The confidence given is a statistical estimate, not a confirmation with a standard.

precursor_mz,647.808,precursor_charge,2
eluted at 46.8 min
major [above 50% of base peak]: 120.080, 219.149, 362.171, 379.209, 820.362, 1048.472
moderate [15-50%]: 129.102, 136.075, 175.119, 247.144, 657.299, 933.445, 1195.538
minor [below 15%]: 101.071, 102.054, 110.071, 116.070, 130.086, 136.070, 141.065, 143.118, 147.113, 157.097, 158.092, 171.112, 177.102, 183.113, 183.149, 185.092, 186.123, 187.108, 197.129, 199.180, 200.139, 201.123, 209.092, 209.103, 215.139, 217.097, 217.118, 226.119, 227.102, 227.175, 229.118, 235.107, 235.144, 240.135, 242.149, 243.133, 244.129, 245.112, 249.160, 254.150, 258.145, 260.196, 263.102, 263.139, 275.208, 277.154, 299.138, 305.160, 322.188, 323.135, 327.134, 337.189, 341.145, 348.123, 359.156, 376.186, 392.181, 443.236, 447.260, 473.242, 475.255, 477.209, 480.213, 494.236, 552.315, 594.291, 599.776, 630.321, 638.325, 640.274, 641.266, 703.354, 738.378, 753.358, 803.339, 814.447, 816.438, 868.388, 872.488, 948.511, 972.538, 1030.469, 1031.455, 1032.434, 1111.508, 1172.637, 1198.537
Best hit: VFDLYYDGFR
Chance of being right: 99%
Also possible: n/a
Molecular formula: C63H83N13O17
Monoisotopic mass: 1293.6030 Da
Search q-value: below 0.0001
Neutral mass: 1293.601 Da
Residues whose order the peaks leave open: none
Assigned peaks: y1 +R 175.119, y2 +F 322.188, y3 +G 379.209, y4 +D 494.236, y5 +Y 657.299, y6 +Y 820.362, y7 +L 933.445, y8 +D 1048.472, y9 +F 1195.538, b2 +VF 247.144, b3 +D 362.171, b4 +L 475.255, y1-NH3 158.092, y2-NH3 305.160, y4-NH3 477.209, y5-NH3 640.274, y6-NH3 803.339, y8-H2O 1030.469, y8-NH3 1031.455, a2 219.149, a4 447.260, DL-CO internal 201.123, DL internal 229.118, FD-CO internal 235.107, LY-CO internal 249.160, FD internal 263.102, LY internal 277.154, YY-CO internal 299.138, YY internal 327.134, FDL internal 376.186, DLY internal 392.181, imm F 120.080, imm Y 136.075

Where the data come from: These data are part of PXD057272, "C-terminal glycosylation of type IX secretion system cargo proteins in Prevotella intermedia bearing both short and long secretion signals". Sample source (organism): Prevotella intermedia ATCC 25611 = DSM 20706. Experimental condition: strain: ATCC 25611; medium: brain-heart infusion and tryptic soy broth with hemin, vitamin K and cysteine; time: 24 h growth. The protease here was trypsin. Acquisition instrument: Orbitrap Fusion Lumos.